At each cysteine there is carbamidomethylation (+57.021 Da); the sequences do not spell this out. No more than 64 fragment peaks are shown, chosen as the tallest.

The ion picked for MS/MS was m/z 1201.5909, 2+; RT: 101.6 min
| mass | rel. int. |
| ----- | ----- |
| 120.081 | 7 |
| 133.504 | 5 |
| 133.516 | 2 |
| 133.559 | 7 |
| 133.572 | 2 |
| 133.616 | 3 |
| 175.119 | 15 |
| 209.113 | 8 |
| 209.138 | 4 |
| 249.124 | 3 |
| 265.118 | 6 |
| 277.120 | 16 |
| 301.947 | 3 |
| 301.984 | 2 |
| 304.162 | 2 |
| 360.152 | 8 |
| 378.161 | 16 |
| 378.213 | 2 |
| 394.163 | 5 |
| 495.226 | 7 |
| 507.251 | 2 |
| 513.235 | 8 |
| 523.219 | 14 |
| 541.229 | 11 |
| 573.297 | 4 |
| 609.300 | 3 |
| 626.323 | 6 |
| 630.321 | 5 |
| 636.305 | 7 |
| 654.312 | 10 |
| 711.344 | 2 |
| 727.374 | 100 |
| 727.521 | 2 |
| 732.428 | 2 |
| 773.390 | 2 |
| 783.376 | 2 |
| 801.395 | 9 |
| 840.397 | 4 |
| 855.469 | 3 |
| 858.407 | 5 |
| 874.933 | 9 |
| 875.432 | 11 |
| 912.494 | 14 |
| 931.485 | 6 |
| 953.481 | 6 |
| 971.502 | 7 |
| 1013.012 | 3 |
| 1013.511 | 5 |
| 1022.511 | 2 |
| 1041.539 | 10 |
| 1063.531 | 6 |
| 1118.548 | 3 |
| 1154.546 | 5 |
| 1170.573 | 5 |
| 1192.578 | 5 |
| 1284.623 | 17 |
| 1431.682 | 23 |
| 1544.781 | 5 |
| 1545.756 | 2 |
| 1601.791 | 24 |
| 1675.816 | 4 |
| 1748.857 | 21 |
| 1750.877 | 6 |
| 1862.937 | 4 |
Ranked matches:
  FETYIFGLFNEEGKPGPTAER: very high
Molecular formula: C111H160N26O34; Theoretical neutral mass: 2401.1590 Da; Mass error: +3.4 ppm; Intensity explained: 86%; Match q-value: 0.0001; Residues the ladder does not order: F1-E2, P17-A19
Peak assignments: 175.119 is y_1+ | 304.162 is y_2+ | 573.297 is y_5+ | 630.321 is y_6+ | 727.374 is y_7+ | 855.469 is y_8+ | 912.494 is y_9+ | 1041.539 is y_10+ | 1170.573 is y_11+ | 1284.623 is y_12+ | 1431.682 is y_13+ | 1544.781 is y_14+ | 1601.791 is y_15+ | 1748.857 is y_16+ | 874.933 is y_16++ | 931.485 is y_17++ | 1013.012 is y_18++ | 1063.531 is y_19++ | 277.120 is b_2+ | 378.161 is b_3+ | 541.229 is b_4+ | 654.312 is b_5+ | 801.395 is b_6+ | 858.407 is b_7+ | 971.502 is b_8+ | 1118.548 is b_9+ | 1675.816 is b_14+ | 360.152 is b_3-H2O+ | 523.219 is b_4-H2O+ | 636.305 is b_5-H2O+ | 783.376 is b_6-H2O+ | 840.397 is b_7-H2O+ | 953.481 is b_8-H2O+ | 249.124 is a_2+ | 513.235 is a_4+ | 626.323 is a_5+ | 773.390 is a_6+ | 1192.578 is precursor-H2O++ | 265.118 is internal TY | 394.163 is internal ETY | 120.081 is Imm-F | 875.432 is y_16++ isotope | 1013.511 is y_18++ isotope

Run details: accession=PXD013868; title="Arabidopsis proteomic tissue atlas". Origin (species): Arabidopsis thaliana. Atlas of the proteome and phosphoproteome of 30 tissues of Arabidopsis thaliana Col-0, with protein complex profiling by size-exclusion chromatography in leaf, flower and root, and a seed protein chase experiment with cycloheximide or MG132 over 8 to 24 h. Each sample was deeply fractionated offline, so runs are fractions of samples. Conditions of this sample: strain: Columbia-0; genotype: wild type. Digestion was done with trypsin. Spectra were recorded on Q Exactive HF using HCD fragmentation.